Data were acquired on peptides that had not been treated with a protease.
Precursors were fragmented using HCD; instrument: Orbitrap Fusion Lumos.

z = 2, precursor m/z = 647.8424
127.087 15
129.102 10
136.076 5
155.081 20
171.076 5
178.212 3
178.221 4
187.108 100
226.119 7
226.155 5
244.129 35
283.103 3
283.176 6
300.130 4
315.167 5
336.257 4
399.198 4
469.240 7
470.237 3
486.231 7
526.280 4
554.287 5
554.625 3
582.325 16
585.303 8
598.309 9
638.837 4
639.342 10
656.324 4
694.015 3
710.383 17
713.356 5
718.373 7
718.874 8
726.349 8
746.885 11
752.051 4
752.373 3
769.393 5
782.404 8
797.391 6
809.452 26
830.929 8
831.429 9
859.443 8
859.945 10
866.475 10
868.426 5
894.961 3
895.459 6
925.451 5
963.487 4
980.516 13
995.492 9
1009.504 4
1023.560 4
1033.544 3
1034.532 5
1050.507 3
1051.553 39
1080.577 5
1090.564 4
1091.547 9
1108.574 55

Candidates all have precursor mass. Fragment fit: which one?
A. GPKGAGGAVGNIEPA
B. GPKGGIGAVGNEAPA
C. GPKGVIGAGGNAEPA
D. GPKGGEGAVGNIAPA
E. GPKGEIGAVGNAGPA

E = GPKGEIGAVGNAGPA. The number of matched b and y ions is 4 for A, 4 for B, 4 for C, 4 for D and 18 for E.

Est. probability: 0.99
Marked peaks: a(2) 127.087; b(2) 155.081; y(2) 187.108; y(3)-H2O 226.119; int PK 226.155; y(3) 244.129; b(3) 283.176; int GNAG 300.130; y(4) 315.167; b(5) 469.240; y(6) 486.231; b(12)++ 526.280; b(6) 582.325; y(7) 585.303; parent-H2O++ 638.837; b(7) 639.342; b(8) 710.383; y(9) 713.356; b(9) 809.452; b(10) 866.475; b(11)-NH3 963.487; b(11) 980.516; a(12) 1023.560; b(12)-H2O 1033.544; b(12)-NH3 1034.532; b(12) 1051.553; a(13) 1080.577; b(13)-H2O 1090.564; b(13)-NH3 1091.547; b(13) 1108.574